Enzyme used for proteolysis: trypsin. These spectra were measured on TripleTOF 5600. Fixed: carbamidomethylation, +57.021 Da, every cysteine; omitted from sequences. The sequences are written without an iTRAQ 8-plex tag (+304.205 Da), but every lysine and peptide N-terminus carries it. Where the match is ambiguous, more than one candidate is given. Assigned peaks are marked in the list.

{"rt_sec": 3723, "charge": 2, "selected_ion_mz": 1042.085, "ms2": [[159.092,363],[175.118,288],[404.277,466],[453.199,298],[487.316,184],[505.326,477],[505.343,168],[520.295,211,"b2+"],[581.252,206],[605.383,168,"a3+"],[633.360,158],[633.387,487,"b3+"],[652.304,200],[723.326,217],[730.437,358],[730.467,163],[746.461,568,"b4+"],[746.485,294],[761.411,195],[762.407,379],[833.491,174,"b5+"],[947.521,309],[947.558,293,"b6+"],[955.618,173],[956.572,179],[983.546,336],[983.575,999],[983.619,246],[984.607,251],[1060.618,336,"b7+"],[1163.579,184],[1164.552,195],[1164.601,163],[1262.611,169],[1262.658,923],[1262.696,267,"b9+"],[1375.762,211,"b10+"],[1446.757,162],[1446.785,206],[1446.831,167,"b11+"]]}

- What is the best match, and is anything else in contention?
  SQILSNLSDLALGTSFL
Confidence in the match: 99%

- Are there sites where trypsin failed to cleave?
  None.

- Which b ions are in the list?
  b2, b3, b4, b5, b6, b7, b9, b10 and b11.

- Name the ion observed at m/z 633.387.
  The signal at m/z 633.387 is annotated b3+: the first 3 residues (SQI), charge 1+.